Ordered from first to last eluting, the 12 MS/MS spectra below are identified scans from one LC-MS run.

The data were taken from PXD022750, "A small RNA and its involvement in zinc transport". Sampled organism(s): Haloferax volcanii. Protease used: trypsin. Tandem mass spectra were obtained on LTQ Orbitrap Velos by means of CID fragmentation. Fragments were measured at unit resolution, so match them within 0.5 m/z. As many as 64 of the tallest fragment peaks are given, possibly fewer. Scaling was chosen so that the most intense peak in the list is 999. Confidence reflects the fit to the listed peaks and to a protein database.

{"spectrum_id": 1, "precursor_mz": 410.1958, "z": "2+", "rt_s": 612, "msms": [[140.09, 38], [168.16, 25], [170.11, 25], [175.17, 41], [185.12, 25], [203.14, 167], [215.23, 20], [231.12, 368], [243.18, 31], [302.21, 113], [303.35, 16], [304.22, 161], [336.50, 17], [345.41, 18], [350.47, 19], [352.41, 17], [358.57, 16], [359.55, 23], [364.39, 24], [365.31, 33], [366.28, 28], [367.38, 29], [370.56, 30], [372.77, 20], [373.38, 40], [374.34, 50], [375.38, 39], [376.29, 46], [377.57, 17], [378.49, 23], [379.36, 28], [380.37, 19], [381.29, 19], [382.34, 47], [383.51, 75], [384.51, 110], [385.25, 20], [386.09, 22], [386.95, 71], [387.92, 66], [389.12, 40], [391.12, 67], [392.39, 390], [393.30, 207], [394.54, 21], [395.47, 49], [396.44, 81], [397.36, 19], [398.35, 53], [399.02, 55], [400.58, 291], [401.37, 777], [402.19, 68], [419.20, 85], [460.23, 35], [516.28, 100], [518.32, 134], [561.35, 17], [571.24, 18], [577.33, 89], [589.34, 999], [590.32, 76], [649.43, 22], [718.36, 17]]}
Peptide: TEAVDER
Conf.: 99%
Mods: none | Observed mass: 818.377 Da
Labelled peaks: 175.17 [y1+], 203.14 [a2+], 231.12 [b2+], 302.21 [b3+], 304.22 [y2+], 401.37 [precursor-H2O++], 419.20 [y3+], 516.28 [b5+], 518.32 [y4+], 589.34 [y5+], 590.32 [y5+ isotope]

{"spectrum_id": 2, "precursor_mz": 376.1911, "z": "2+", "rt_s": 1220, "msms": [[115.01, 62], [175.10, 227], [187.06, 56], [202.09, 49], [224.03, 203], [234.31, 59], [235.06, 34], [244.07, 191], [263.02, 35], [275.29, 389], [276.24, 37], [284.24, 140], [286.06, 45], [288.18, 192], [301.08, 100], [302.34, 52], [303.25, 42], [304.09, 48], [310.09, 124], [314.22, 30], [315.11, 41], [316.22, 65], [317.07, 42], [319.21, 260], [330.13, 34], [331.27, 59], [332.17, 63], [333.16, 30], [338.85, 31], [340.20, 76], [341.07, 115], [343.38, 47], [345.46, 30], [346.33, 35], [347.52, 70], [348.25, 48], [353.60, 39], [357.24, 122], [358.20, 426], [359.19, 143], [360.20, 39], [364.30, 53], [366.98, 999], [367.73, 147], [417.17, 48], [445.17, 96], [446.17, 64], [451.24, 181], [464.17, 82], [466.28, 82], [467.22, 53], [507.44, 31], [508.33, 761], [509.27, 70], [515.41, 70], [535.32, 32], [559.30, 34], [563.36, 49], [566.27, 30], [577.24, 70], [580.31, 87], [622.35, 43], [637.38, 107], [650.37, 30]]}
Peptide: GGEGYLR
Conf.: 99%
Mods: none | Observed mass: 750.368 Da
Labelled peaks: 115.01 [b2+], 175.10 [y1+], 244.07 [b3+], 288.18 [y2+], 301.08 [b4+], 319.21 [y5++], 366.98 [precursor-H2O++], 451.24 [y3+], 464.17 [b5+], 508.33 [y4+], 509.27 [y4+ isotope], 559.30 [b6-H2O+], 577.24 [b6+], 637.38 [y5+]

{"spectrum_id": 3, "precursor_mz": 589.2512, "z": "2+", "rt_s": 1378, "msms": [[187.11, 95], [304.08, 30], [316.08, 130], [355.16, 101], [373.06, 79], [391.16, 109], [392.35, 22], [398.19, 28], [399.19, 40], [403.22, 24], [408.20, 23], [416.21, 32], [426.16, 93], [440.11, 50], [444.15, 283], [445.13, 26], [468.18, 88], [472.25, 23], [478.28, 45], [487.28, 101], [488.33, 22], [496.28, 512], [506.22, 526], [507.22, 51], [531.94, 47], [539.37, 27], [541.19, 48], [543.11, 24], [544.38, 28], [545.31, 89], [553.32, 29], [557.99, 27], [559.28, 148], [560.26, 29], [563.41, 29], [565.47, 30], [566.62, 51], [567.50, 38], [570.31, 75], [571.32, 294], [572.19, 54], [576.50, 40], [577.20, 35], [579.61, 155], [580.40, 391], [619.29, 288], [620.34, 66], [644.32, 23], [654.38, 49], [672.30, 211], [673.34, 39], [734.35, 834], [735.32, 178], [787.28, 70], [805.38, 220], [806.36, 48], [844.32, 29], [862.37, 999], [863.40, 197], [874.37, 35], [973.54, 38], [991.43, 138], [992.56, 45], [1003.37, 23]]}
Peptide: DAEGADIDSER
Conf.: 99%
Mods: none | Observed mass: 1176.488 Da
Labelled peaks: 187.11 [b2+], 304.08 [y2+], 316.08 [b3+], 355.16 [b4-H2O+], 373.06 [b4+], 391.16 [y3+], 392.35 [y3+ isotope], 403.22 [y7++], 416.21 [a5+], 426.16 [b5-H2O+], 444.15 [b5+], 445.13 [b5+ isotope], 487.28 [y9-H2O++], 496.28 [y9++], 506.22 [y4+], 507.22 [y4+ isotope], 541.19 [b6-H2O+], 559.28 [b6+], 560.26 [b6+ isotope], 580.40 [precursor-H2O++], 619.29 [y5+], 620.34 [y5+ isotope], 644.32 [a7+], 672.30 [b7+], 673.34 [b7+ isotope], 734.35 [y6+], 735.32 [y6+ isotope], 787.28 [b8+], 805.38 [y7+], 806.36 [y7+ isotope], 844.32 [y8-H2O+], 862.37 [y8+], 863.40 [y8+ isotope], 874.37 [b9+], 991.43 [y9+], 992.56 [y9+ isotope], 1003.37 [b10+]

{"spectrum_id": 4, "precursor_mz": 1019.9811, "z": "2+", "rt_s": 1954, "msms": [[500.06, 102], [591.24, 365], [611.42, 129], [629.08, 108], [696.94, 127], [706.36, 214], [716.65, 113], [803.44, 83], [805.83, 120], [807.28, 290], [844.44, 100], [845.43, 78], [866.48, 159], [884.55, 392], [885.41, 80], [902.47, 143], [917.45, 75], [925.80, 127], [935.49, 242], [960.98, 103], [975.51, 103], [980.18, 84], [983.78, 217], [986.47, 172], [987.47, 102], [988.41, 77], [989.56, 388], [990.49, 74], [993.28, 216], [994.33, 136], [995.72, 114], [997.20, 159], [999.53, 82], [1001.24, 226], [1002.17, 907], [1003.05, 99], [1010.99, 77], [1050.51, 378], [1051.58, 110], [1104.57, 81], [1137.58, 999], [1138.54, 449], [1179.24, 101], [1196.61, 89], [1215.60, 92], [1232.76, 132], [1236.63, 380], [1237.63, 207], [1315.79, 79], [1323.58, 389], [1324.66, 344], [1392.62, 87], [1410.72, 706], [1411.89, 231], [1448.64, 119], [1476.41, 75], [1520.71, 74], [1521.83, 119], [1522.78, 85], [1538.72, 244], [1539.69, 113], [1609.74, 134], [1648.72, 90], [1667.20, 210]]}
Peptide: LGTTGAQSSVSDQTDSSLER
Conf.: 99%
Mods: none | Protein match: Tryptophan synthase alpha chain (trpA, P18284) | Protein positions: 175-194 | Species: Haloferax volcanii | Observed mass: 2037.948 Da
Labelled peaks: 591.24 [y5+], 611.42 [b7-H2O+], 706.36 [y6+], 803.44 [b9+], 807.28 [y7+], 884.55 [y17++], 902.47 [b10+], 917.45 [y8-H2O+], 935.49 [y8+], 989.56 [b11+], 990.49 [b11+ isotope], 1010.99 [precursor-H2O++], 1050.51 [y9+], 1051.58 [y9+ isotope], 1104.57 [b12+], 1137.58 [y10+], 1138.54 [y10+ isotope], 1215.60 [b13-NH3+], 1232.76 [b13+], 1236.63 [y11+], 1237.63 [y11+ isotope], 1315.79 [b14-H2O+], 1323.58 [y12+], 1324.66 [y12+ isotope], 1392.62 [y13-H2O+], 1410.72 [y13+], 1411.89 [y13+ isotope], 1448.64 [b15+], 1520.71 [y14-H2O+], 1538.72 [y14+], 1539.69 [y14+ isotope], 1609.74 [y15+]

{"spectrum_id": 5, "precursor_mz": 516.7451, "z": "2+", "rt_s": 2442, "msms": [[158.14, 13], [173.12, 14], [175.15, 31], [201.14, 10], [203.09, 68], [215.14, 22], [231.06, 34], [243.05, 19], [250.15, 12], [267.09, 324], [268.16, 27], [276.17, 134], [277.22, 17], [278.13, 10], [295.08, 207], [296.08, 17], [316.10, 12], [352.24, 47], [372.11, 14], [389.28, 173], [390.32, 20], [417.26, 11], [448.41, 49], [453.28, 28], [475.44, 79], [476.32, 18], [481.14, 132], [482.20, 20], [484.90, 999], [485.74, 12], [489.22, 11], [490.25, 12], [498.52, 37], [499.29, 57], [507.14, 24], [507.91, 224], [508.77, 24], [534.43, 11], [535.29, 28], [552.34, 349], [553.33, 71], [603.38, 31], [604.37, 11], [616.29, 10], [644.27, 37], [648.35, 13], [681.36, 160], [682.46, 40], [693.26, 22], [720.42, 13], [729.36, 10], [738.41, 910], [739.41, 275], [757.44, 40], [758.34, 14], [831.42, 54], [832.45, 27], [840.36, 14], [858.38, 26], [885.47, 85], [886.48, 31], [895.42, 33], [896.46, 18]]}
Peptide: M[+15.9949]FGEYLTR
Conf.: 99%
Mods: oxidation on M1 | Observed mass: 1031.476 Da
Labelled peaks: 175.15 [y1+], 267.09 [a2+], 276.17 [y2+], 295.08 [b2+], 352.24 [b3+], 389.28 [y3+], 390.32 [y3+ isotope], 453.28 [a4+], 481.14 [b4+], 482.20 [b4+ isotope], 507.91 [precursor-H2O++], 535.29 [y4-NH3+], 552.34 [y4+], 553.33 [y4+ isotope], 644.27 [b5+], 681.36 [y5+], 682.46 [y5+ isotope], 738.41 [y6+], 739.41 [y6+ isotope], 757.44 [b6+], 758.34 [b6+ isotope], 858.38 [b7+], 885.47 [y7+], 886.48 [y7+ isotope]

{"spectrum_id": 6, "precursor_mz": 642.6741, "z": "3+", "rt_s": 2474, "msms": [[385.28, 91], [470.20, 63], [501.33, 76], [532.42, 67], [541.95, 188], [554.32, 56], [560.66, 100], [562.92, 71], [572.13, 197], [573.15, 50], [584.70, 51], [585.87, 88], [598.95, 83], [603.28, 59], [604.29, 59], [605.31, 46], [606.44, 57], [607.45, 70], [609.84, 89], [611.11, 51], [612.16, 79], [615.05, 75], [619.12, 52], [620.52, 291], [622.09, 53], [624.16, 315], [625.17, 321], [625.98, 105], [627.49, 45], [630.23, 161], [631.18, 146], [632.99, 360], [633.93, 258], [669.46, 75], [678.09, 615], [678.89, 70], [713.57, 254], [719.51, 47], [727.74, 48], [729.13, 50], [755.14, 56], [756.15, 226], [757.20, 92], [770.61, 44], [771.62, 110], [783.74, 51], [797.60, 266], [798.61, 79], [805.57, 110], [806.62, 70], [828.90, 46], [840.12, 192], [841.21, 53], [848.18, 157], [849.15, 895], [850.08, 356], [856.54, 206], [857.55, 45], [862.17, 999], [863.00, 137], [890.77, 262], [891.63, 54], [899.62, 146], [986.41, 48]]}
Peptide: RLDGTNVLVRDDAPAEGK
Conf.: 99%
Mods: none | Protein match: Dihydroxyacetone kinase subunit DhaK (dhaK, A0A8T5CY34) | Protein positions: 28-45 | Species: Haloferax volcanii | Observed mass: 1925.000 Da
Labelled peaks: 385.28 [b3+], 501.33 [y5+], 562.92 [b10++], 572.13 [y6+], 573.15 [y6+ isotope], 585.87 [y11++], 620.52 [b11++], 678.09 [b12++], 713.57 [b13++], 771.62 [y15++], 797.60 [b15++], 828.90 [y16++], 862.17 [b16++], 890.77 [b17++]

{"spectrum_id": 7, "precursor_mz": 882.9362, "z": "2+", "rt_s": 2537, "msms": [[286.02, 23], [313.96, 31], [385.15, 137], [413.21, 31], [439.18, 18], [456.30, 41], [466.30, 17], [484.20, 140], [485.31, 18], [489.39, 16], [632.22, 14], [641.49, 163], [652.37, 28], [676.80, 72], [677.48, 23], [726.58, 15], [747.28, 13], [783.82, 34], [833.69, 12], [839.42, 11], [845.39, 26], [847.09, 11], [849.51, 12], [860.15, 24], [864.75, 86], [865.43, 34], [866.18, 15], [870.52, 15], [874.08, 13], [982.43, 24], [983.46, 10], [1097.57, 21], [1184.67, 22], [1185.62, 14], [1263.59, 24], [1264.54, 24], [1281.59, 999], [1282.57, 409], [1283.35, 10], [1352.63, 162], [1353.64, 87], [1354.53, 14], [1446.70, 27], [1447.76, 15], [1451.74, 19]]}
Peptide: VVDVAPSDSNEYGLTAK
Conf.: 99%
Mods: none | Observed mass: 1763.858 Da
Labelled peaks: 286.02 [a3+], 313.96 [b3+], 385.15 [a4+], 413.21 [b4+], 456.30 [a5+], 484.20 [b5+], 485.31 [b5+ isotope], 641.49 [y12++], 652.37 [y6+], 676.80 [y13++], 783.82 [y15++], 982.43 [y9+], 983.46 [y9+ isotope], 1097.57 [y10+], 1184.67 [y11+], 1185.62 [y11+ isotope], 1263.59 [y12-H2O+], 1281.59 [y12+], 1282.57 [y12+ isotope], 1352.63 [y13+], 1353.64 [y13+ isotope], 1446.70 [b14+], 1447.76 [b14+ isotope]

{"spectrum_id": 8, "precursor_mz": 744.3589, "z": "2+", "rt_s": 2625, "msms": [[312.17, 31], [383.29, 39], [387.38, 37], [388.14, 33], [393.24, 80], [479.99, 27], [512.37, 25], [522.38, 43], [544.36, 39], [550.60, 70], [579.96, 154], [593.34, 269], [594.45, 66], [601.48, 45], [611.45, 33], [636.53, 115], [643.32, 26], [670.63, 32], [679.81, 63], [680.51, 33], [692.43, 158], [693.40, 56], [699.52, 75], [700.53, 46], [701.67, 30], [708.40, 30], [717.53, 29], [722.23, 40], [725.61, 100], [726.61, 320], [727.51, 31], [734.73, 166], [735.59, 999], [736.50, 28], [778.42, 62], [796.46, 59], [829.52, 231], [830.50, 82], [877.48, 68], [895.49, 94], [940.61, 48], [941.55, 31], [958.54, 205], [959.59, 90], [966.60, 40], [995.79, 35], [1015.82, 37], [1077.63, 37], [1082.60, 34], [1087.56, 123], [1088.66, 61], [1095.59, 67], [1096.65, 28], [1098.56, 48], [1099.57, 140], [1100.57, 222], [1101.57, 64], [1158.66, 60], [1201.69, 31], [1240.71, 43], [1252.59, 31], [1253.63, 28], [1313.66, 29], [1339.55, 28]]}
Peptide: ESLAEEHVAEFAR
Conf.: 99%
Mods: none | Protein match: PstS family phosphate ABC transporter substrate-binding protein (JK351_13125, A0A8T5D0W3) | Protein positions: 292-304 | Species: Haloferax volcanii | Observed mass: 1486.703 Da
Labelled peaks: 312.17 [b3-H2O+], 383.29 [b4-H2O+], 393.24 [y3+], 479.99 [y8++], 512.37 [b5-H2O+], 522.38 [y4+], 544.36 [y9++], 579.96 [y10++], 593.34 [y5+], 594.45 [y5+ isotope], 636.53 [y11++], 692.43 [y6+], 693.40 [y6+ isotope], 735.59 [precursor-H2O++], 778.42 [b7-H2O+], 796.46 [b7+], 829.52 [y7+], 830.50 [y7+ isotope], 877.48 [b8-H2O+], 895.49 [b8+], 940.61 [y8-H2O+], 958.54 [y8+], 959.59 [y8+ isotope], 966.60 [b9+], 1077.63 [b10-H2O+], 1087.56 [y9+], 1088.66 [y9+ isotope], 1095.59 [b10+], 1096.65 [b10+ isotope], 1158.66 [y10+], 1313.66 [b12+]

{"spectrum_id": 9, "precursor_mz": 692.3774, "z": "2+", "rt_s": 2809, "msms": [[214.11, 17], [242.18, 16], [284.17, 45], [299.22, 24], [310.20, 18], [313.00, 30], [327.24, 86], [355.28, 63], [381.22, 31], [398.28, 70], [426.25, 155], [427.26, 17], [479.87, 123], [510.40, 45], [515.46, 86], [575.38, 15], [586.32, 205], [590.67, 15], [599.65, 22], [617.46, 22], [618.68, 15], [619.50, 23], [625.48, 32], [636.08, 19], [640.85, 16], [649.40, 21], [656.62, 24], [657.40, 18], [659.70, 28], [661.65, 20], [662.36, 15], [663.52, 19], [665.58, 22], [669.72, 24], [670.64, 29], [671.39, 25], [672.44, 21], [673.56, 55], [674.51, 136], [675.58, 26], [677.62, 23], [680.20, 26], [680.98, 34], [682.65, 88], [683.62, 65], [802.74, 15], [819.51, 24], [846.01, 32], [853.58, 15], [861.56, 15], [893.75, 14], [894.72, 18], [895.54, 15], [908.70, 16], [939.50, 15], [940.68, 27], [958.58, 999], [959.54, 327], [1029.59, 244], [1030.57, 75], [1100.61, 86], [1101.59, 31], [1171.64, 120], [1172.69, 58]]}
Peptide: LVAAAPDEDLTLR
Conf.: 99%
Mods: none | Observed mass: 1382.740 Da
Labelled peaks: 284.17 [b3+], 327.24 [a4+], 355.28 [b4+], 398.28 [a5+], 426.25 [b5+], 427.26 [b5+ isotope], 479.87 [y8++], 515.46 [y9++], 586.32 [y11++], 617.46 [y5+], 958.58 [y8+], 959.54 [y8+ isotope], 1029.59 [y9+], 1030.57 [y9+ isotope], 1100.61 [y10+], 1101.59 [y10+ isotope], 1171.64 [y11+], 1172.69 [y11+ isotope]

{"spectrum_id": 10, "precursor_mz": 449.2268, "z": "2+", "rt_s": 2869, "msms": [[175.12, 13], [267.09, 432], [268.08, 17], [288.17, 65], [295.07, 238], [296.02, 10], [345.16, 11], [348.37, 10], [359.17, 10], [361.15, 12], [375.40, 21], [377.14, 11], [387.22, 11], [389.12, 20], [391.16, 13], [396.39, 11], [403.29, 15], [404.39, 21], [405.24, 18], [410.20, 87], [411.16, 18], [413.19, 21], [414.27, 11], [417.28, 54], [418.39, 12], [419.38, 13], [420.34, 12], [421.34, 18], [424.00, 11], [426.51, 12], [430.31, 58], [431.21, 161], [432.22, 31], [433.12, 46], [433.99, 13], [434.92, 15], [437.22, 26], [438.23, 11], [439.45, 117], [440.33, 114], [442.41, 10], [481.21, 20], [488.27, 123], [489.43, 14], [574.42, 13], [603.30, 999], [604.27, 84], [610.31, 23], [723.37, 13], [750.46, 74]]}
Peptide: FFDAELR
Conf.: 99%
Mods: none | Observed mass: 896.439 Da
Labelled peaks: 267.09 [a2+], 288.17 [y2+], 295.07 [b2+], 410.20 [b3+], 411.16 [b3+ isotope], 417.28 [y3+], 418.39 [y3+ isotope], 481.21 [b4+], 488.27 [y4+], 489.43 [y4+ isotope], 603.30 [y5+], 604.27 [y5+ isotope], 610.31 [b5+], 750.46 [y6+]

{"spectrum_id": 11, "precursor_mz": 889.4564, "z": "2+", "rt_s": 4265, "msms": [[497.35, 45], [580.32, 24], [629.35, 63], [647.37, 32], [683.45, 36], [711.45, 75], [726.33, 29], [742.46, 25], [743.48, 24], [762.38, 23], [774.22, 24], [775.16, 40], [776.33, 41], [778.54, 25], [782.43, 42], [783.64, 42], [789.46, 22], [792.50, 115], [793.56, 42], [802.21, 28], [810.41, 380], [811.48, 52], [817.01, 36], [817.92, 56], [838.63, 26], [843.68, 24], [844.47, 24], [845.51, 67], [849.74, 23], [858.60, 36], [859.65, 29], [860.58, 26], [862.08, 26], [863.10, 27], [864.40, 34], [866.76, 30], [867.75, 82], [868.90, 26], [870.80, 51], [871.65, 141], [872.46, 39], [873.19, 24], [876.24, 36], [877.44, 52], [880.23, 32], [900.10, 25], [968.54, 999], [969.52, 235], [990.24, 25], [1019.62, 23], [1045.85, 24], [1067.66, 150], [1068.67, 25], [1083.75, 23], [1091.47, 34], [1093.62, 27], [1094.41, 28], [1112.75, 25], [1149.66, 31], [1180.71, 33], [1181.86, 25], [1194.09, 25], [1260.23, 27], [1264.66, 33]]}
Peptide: FAYDTLVPELPEEVR
Conf.: 99%
Mods: none | Observed mass: 1776.898 Da
Labelled peaks: 497.35 [b4+], 580.32 [b5-H2O+], 629.35 [y5+], 683.45 [a6+], 711.45 [b6+], 742.46 [y6+], 792.50 [b7-H2O+], 793.56 [b7-H2O+ isotope], 810.41 [b7+], 811.48 [b7+ isotope], 871.65 [y7+], 872.46 [y7+ isotope], 968.54 [y8+], 969.52 [y8+ isotope], 1067.66 [y9+], 1068.67 [y9+ isotope], 1149.66 [b10+], 1180.71 [y10+], 1181.86 [y10+ isotope]

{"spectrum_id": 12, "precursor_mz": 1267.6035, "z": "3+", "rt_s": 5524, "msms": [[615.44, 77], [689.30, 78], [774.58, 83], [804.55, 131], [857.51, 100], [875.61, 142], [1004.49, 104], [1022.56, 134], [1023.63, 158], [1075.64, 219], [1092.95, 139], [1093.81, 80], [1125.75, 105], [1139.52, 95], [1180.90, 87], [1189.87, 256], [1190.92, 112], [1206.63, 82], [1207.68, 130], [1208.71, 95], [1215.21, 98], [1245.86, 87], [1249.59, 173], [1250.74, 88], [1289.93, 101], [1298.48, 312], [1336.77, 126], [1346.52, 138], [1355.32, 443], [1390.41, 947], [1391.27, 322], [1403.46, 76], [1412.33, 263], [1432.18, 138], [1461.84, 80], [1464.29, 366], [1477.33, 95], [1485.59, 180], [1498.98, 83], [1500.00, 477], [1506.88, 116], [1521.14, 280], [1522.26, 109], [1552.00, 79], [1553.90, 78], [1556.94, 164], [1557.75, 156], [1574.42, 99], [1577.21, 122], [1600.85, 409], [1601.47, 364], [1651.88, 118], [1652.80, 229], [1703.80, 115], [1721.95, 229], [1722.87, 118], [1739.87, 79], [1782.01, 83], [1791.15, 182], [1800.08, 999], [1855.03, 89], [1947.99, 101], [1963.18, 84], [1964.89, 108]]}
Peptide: DVFGNVEAFLDSEEVSDLIGSELELAFADSPSDVGK
Conf.: 90%
Mods: none | Protein match: Vitamin B12-dependent ribonucleotide reductase (JK351_13515, A0A8T5CFG5) | Protein positions: 808-843 | Species: Haloferax volcanii | Observed mass: 3799.789 Da
Labelled peaks: 615.44 [b6-NH3+], 689.30 [y7+], 804.55 [y8+], 857.51 [y9-H2O+], 875.61 [y9+], 1022.56 [y10+], 1180.90 [y23-H2O++], 1206.63 [y12+], 1207.68 [b11+], 1208.71 [b11+ isotope], 1298.48 [b24++], 1390.41 [b26++], 1485.59 [y28++], 1521.14 [y29++], 1556.94 [b29++], 1651.88 [b15+], 1721.95 [y17+], 1722.87 [y17+ isotope], 1947.99 [y19+]